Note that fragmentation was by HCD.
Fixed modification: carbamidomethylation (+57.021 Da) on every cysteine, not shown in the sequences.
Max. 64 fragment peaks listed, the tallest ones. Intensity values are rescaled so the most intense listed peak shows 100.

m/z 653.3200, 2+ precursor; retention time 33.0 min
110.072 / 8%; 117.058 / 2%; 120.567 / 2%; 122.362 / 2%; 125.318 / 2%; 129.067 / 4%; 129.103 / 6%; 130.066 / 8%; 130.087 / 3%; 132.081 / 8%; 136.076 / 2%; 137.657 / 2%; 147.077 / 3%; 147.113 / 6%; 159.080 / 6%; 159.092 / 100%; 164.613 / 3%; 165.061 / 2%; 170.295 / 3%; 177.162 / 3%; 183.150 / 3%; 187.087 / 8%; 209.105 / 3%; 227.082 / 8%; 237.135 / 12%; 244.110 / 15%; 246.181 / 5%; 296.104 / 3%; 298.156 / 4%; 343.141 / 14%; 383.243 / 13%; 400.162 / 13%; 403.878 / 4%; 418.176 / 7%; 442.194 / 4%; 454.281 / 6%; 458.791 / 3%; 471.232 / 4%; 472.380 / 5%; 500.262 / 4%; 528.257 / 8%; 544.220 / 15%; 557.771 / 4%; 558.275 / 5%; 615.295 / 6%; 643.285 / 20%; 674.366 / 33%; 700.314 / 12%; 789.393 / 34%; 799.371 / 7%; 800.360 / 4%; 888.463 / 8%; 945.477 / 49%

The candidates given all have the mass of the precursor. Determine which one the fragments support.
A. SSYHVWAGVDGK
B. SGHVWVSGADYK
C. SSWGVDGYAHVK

C fits best. The counts of b and y ions that match are 1 for A, 1 for B and 9 for C.

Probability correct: 99%
Peak identities: {"y1": 147.113, "y2": 246.181, "y3": 383.243, "y4": 454.281, "y6": 674.366, "y7": 789.393, "y8": 888.463, "y9": 945.477, "b4": 418.176, "y1-H2O": 129.103, "y1-NH3": 130.087, "y10-NH3++": 557.771, "b3-H2O": 343.141, "b4-H2O": 400.162, "a2": 147.077, "int AH": 209.105, "int HV": 237.135, "int WG": 244.110, "immonium H": 110.072, "immonium Y": 136.076, "immonium W": 159.092, "y10-NH3++ 13C": 558.275}